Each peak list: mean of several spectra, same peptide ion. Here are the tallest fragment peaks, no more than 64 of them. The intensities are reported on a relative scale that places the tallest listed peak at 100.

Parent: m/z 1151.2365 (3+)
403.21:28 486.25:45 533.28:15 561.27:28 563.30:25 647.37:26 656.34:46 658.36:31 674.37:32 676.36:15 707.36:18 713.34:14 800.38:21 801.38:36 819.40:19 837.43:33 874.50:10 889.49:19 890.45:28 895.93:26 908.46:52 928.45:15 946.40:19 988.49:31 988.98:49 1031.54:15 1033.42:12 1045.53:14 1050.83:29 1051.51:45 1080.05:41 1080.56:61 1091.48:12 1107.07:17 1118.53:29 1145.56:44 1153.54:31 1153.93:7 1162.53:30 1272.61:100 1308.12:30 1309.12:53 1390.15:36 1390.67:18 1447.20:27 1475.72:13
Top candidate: TTVTTGIYAPPDHDHIALALAMAYQSVTDHNK
Posterior probability: 90%
PTMs: none
Calculated mass: 3450.6878 Da
Explained intensity: 56%
Bonds covered: 13 of 31
Residues the ladder does not order: T1-V3, T5-G6, P10-A17, L18-A21, V27-K32
Fragment matches:
- b4+, 403.21
- b5-H2O+, 486.25
- a6+, 533.28
- b6+, 561.27
- b7-H2O+, 656.34
- b7+, 674.37
- y6+, 713.34
- y7+, 800.38
- b8-H2O+, 819.40
- b8+, 837.43
- b9-H2O+, 890.45
- b17++, 895.93
- b9+, 908.46
- y8+, 928.45
- y29+++, 1050.83
- b21++, 1080.05
- b21++ M+1, 1080.56
- y9+, 1091.48
- b22++, 1145.56
- y10+, 1162.53
- y23++, 1272.61
- y24++, 1308.12

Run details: This one is from Zea mays. Frag. method: CID.